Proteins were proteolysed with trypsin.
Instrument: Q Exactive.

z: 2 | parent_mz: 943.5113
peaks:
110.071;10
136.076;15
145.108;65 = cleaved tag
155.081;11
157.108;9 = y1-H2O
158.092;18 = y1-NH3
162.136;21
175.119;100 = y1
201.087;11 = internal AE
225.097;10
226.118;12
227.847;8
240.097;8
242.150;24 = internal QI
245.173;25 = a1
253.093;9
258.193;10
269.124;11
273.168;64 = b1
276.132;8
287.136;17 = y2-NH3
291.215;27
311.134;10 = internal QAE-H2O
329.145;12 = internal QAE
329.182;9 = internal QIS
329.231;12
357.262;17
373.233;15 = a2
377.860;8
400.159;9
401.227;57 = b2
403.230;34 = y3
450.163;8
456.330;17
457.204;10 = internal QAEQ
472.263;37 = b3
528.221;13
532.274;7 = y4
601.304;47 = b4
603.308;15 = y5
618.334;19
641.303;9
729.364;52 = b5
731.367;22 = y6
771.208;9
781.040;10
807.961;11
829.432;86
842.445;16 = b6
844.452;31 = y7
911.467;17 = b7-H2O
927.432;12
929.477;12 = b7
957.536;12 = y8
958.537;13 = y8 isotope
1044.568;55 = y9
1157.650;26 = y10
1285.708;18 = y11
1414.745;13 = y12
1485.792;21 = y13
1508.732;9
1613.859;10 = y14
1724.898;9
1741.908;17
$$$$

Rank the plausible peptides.
#1 (itraq4)-QQAEQISILQAEVER (0.99)

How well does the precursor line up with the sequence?
The m/z should be 943.5086 in theory, so the error is +2.8 ppm.

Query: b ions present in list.
b1, b2, b3, b4, b5, b6 and b7.

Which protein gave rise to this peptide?
Cilia- and flagella-associated protein 43 (Cfap43, E9Q7R9), residues 1656 to 1670.

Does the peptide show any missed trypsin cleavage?
No site was missed.